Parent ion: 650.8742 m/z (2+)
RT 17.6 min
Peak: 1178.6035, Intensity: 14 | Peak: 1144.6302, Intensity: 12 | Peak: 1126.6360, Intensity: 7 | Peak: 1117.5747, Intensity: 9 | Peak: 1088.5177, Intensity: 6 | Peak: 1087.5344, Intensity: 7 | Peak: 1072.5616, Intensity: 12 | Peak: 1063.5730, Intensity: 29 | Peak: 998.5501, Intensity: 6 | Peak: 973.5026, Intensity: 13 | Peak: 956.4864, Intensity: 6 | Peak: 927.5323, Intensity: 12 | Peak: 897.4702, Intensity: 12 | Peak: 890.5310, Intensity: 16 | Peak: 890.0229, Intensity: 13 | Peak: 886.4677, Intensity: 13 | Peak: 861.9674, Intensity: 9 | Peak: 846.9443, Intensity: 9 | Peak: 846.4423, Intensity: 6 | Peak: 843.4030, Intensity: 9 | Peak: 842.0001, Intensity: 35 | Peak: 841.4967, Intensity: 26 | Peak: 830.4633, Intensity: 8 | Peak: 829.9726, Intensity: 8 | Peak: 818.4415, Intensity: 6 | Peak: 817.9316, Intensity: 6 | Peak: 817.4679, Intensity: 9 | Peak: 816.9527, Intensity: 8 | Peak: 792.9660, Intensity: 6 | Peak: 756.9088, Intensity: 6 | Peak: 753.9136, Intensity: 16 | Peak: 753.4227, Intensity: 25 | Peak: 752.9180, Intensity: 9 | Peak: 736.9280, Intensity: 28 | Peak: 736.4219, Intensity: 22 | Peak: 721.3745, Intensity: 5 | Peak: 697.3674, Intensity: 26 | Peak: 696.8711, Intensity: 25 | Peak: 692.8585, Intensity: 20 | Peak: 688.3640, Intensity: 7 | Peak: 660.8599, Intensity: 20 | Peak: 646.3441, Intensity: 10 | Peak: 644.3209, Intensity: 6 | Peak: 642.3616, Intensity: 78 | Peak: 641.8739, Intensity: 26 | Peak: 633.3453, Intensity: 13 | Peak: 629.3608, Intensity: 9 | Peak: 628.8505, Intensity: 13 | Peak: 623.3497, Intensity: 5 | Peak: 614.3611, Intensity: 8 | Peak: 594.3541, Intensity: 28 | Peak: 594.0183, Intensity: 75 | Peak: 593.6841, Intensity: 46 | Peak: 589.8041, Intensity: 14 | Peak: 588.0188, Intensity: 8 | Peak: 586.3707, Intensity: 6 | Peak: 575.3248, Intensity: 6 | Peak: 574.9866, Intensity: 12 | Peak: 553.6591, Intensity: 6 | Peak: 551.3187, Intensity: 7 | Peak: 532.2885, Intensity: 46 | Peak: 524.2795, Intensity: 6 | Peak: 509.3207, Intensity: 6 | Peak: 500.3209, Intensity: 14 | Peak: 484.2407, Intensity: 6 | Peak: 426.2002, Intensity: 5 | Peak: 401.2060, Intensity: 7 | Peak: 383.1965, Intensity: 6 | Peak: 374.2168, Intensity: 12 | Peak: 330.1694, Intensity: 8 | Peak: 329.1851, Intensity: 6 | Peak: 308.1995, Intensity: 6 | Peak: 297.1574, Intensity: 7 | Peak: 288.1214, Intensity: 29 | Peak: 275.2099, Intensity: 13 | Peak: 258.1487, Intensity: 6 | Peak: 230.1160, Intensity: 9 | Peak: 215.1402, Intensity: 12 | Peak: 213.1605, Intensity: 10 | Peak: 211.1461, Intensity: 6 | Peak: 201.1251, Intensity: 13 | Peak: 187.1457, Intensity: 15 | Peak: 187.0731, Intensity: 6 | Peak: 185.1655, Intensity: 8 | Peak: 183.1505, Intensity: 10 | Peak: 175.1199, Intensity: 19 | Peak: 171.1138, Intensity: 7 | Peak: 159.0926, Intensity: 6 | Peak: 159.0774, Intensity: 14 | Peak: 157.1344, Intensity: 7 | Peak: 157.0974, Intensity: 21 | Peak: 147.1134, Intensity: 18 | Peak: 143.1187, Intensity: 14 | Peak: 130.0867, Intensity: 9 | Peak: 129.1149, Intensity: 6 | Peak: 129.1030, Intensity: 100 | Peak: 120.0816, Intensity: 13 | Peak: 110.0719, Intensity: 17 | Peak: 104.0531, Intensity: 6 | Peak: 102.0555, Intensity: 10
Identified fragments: imm. E = 102.0555, a(1) = 129.1149, y(1) = 175.1199, y(4) = 374.2168, prec-H2O(2+) = 641.8739, prec-NH3(2+) = 642.3616, b(8) = 927.5323, b(9) = 998.5501, b(11) = 1126.6360, y(11) = 1144.6302
Best candidate: RTITQVVEAAGR
Est. probability: 90%
PTMs: none
Formula: C54H97N19O18
Cleavages seen: 4 of 11
From protein: Methyl-accepting chemotaxis (MCP) signaling domain protein (DEACI_0269, A0A8S0VVJ5)
Location: 268-279
Organism: Acididesulfobacillus acetoxydans
Observed mass: 1299.734 Da
Likely interfering peptide: GVTGEITIDPNTHNPQKK (3+), giving y(1) = 147.1134, b(2) = 157.0974, b(3) = 258.1487, y(2) = 275.2099, y(4) = 500.3209, y(5) = 614.3611, y(9) = 1063.5730, y(10) = 1178.6035

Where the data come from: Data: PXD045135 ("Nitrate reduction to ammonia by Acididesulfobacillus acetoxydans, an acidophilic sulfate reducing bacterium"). Taxonomy: Acididesulfobacillus acetoxydans. Experimental condition: strain: DSM 29876; material: cells; medium: anoxic basal medium with glycerol and yeast extract; time: mid-exponential phase; treatment: nitrate as electron acceptor (20 mM nitrate). Protease: trypsin. Precursors were fragmented using HCD; instrument: Orbitrap Exploris 480.